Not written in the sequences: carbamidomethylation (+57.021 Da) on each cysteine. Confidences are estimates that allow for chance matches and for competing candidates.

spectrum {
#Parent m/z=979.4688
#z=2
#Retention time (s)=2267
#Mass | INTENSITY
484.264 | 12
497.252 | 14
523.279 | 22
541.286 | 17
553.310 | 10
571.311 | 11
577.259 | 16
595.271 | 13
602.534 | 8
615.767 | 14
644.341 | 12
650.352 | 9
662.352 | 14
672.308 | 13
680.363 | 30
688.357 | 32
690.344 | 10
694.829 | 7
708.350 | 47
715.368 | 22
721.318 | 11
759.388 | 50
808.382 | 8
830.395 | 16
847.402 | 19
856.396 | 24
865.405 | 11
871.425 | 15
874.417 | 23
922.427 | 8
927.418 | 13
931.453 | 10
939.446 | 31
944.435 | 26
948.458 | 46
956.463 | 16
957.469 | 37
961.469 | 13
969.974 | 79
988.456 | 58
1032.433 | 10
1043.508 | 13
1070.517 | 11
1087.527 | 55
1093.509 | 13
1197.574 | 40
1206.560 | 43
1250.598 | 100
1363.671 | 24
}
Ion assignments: 484.264 -> y4; 541.286 -> y5; 688.357 -> y6; 759.388 -> y7; 874.417 -> y8; 988.456 -> y9; 1087.527 -> y10; 1250.598 -> y11; 1363.671 -> y12; 595.271 -> b6; 708.350 -> b7; 871.425 -> b8; 523.279 -> y5-H2O; 856.396 -> y8-H2O; 1070.517 -> y10-NH3; 577.259 -> b6-H2O; 690.344 -> b7-H2O
Putative peptide: LASLADLYVNDAFGTAHR plus an aluminium ion in place of three protons (+23.958 Da), site not determined
Confidence: 90%

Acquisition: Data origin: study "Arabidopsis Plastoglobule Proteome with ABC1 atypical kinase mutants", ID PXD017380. The sample was sourced from Arabidopsis thaliana. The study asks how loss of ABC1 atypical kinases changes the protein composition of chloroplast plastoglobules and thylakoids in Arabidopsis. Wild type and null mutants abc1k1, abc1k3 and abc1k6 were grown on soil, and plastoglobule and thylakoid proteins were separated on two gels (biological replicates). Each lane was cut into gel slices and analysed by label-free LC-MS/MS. The sample: strain: Col-0; time: 2.5 weeks growth; medium: soil, 16 hour photoperiod. The digesting enzyme was trypsin. Instrument of acquisition: Q Exactive.